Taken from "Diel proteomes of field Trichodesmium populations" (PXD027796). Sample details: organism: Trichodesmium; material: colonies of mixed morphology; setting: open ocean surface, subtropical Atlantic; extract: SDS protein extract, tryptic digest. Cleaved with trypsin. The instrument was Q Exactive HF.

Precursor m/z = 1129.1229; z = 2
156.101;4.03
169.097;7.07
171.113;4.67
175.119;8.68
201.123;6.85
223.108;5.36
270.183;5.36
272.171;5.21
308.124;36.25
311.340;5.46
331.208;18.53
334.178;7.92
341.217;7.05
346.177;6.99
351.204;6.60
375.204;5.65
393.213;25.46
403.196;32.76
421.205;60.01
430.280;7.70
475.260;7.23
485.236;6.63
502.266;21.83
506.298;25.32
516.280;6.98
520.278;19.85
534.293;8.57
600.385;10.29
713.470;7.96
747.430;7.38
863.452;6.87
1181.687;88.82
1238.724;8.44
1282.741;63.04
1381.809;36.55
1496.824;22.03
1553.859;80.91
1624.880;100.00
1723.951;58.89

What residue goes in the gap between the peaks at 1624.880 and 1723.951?
Gap: 99.071 | Match: valine (V) | Residue mass: 99.068

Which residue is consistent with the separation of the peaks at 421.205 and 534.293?
Gap 113.088: leucine or isoleucine (L/I), residue mass 113.084.

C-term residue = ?
Arginine [R].

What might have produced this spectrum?
VTYGIVAGDVTPIEEIGLVGVR
Estimated probability: 99%
Close rivals: none close

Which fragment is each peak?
{"internal GI": 171.11, "y1": 175.12, "b2": 201.12, "internal GIV": 270.18, "y3": 331.21, "internal YGI": 334.18, "internal GIVA": 341.22, "b3-H2O": 346.18, "a4": 393.21, "b4-H2O": 403.20, "b4": 421.21, "y4": 430.28, "a5": 506.30, "b5-H2O": 516.28, "b5": 534.29, "y6": 600.39, "y7": 713.47, "y11": 1181.69, "y12": 1282.74, "y13": 1381.81, "y14": 1496.82, "y15": 1553.86, "y16": 1624.88, "y17": 1723.95}

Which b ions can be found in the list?
b2, b4 and b5.

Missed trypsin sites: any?
It has none.

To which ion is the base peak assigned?
m/z 1624.880, ion y16, the last 16 residues (AGDVTPIEEIGLVGVR), charge 1+.